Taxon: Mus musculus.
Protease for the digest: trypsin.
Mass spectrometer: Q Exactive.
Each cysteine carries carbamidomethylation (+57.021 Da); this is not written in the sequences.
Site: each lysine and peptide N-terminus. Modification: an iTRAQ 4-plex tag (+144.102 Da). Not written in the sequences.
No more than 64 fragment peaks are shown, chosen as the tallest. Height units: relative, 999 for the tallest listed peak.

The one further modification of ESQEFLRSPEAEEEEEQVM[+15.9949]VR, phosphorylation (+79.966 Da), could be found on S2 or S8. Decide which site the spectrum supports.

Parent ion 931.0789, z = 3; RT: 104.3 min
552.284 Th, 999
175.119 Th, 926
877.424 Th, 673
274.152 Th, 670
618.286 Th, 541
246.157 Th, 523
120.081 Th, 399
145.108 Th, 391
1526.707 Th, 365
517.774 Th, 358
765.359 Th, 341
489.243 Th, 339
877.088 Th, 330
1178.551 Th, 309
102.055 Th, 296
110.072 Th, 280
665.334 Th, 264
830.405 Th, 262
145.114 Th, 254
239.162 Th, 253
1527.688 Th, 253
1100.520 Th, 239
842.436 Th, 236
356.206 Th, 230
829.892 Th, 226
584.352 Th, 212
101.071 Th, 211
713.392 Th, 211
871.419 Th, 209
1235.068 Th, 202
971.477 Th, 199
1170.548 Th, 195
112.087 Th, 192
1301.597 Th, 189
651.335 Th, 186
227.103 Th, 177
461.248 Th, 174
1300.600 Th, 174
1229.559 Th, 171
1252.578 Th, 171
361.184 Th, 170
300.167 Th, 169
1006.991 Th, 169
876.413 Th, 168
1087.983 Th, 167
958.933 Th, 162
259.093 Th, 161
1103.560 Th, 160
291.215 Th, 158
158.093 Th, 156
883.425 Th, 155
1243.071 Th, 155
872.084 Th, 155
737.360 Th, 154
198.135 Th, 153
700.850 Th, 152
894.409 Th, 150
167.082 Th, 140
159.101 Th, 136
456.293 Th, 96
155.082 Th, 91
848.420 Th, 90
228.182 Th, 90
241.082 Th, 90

With the modification at S8, the peptide reads ESQEFLRS[+79.9663]PEAEEEEEQVM[+15.9949]VR. For b3 at 489.243, b7^2 at 517.774 and b4 at 618.286, S8 gives a match and placement on S2 gives none.

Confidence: 0.99
Peak identities: 552.284 -> b8-H3PO4^2 | 175.119 -> y1 | 274.152 -> b1 | 618.286 -> b4 | 246.157 -> a1 | 120.081 -> F immonium | 145.108 -> whole tag | 1526.707 -> y13-CH4SO | 517.774 -> b7^2 | 765.359 -> b5 | 489.243 -> b3 | 102.055 -> E immonium | 665.334 -> b10-H3PO4^2 | 1100.520 -> y9-CH4SO | 842.436 -> y7-CH4SO | 829.892 -> b13-H3PO4^2 | 584.352 -> y5-CH4SO | 101.071 -> Q immonium | 713.392 -> y6-CH4SO | 971.477 -> y8-CH4SO | 112.087 -> R-NH3 immonium | 1301.597 -> y11-CH4SO isotope | 227.103 -> internal PE | 461.248 -> a3 | 1300.600 -> y11-CH4SO | 1229.559 -> y10-CH4SO | 361.184 -> b2 | 958.933 -> b15-H3PO4^2 | 259.093 -> internal EE | 1103.560 -> b8-H3PO4 | 158.093 -> y1-NH3 | 737.360 -> a5 | 700.850 -> b11-H3PO4^2 | 894.409 -> b14-H3PO4^2 | 456.293 -> y4-CH4SO | 241.082 -> internal EE-H2O